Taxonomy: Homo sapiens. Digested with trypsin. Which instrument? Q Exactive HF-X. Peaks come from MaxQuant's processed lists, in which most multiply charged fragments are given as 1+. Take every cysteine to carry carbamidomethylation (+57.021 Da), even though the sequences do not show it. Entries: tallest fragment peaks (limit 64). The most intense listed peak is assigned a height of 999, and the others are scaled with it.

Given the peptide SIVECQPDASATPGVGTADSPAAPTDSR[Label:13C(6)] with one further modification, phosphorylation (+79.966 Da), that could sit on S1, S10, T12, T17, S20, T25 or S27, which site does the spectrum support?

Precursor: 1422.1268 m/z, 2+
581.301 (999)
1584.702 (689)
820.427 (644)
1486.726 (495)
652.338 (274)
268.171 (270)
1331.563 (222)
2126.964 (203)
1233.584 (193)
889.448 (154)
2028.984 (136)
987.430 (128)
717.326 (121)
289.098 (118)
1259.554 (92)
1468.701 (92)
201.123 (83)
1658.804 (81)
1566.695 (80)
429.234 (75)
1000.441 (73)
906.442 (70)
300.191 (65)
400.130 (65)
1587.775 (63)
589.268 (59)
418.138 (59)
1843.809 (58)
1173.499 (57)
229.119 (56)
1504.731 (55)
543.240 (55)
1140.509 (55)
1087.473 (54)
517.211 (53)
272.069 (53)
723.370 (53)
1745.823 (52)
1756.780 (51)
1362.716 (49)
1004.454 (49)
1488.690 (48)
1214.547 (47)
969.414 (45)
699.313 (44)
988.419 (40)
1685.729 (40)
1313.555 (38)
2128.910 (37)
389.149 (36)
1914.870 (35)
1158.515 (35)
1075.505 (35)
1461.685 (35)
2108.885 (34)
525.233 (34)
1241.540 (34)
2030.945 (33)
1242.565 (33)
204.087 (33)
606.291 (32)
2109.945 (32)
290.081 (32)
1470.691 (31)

The modification is assigned to S20: SIVECQPDASATPGVGTADS[Phospho]PAAPTDSR[Label:13C(6)]. Agreement with y9 at 987.430 and y11 at 1173.499 is found for S20 but not for T17. The signal assigned to y5 at 581.301, y6 at 652.338 and y8 at 820.427 is compatible with S20 and not with T25. The observation of y5 at 581.301, y6 at 652.338 and y8 at 820.427 is consistent with S20 and inconsistent with S27.

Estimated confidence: 99%
Peak labels: {"268.171": "y2", "581.301": "y5", "652.338": "y6", "723.370": "y7", "820.427": "y8", "987.430": "y9", "1173.499": "y11", "1331.563": "y13", "1584.702": "y16", "1685.729": "y17", "1756.780": "y18", "1843.809": "y19", "1914.870": "y20", "2126.964": "y22", "201.123": "b2", "300.191": "b3", "429.234": "b4", "589.268": "b5", "717.326": "b6", "1000.441": "b9", "1087.473": "b10", "1158.515": "b11", "1259.554": "b12", "889.448": "y9-H3PO4", "969.414": "y9-H2O", "1004.454": "y10-H3PO4", "1075.505": "y11-H3PO4", "1233.584": "y13-H3PO4", "1313.555": "y13-H2O", "1486.726": "y16-H3PO4", "1566.695": "y16-H2O", "1587.775": "y17-H3PO4", "1658.804": "y18-H3PO4", "1745.823": "y19-H3PO4", "2028.984": "y22-H3PO4", "2108.885": "y22-H2O", "2109.945": "y22-NH3", "699.313": "b6-H2O", "1140.509": "b11-H2O", "1241.540": "b12-H2O", "229.119": "VE internal", "272.069": "EC-H2O internal", "289.098": "CQ internal", "290.081": "EC internal", "389.149": "VEC internal", "400.130": "ECQ-H2O internal", "418.138": "ECQ internal", "517.211": "VECQ internal", "543.240": "PDASAT internal"}